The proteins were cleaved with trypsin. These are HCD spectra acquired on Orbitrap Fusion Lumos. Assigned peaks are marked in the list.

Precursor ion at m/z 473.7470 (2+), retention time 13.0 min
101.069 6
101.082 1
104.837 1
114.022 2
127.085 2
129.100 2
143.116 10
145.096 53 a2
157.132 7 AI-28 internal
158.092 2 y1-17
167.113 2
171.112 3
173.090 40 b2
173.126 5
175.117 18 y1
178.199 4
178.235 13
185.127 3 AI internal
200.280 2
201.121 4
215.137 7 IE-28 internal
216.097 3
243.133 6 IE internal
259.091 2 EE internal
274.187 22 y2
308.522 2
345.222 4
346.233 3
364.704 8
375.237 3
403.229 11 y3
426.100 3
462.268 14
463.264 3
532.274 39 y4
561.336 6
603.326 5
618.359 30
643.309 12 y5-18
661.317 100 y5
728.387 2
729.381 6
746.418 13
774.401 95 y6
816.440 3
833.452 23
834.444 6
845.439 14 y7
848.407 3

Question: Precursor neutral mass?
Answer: 945.479 Da. Working: subtract the proton mass 1.00728 from the m/z, then multiply by 2.

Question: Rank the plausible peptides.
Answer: TAIEEEVR
Estimated probability: 99%

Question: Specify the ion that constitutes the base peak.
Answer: m/z: 661.317 | Ion: y5 | Description: the last 5 residues (EEEVR), charge 1+

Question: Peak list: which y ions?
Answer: y1, y2, y3, y4, y5, y6 and y7.

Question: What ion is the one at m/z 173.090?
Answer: You are looking at b2 at m/z 173.090, which corresponds to the first 2 residues (TA), charge 1+.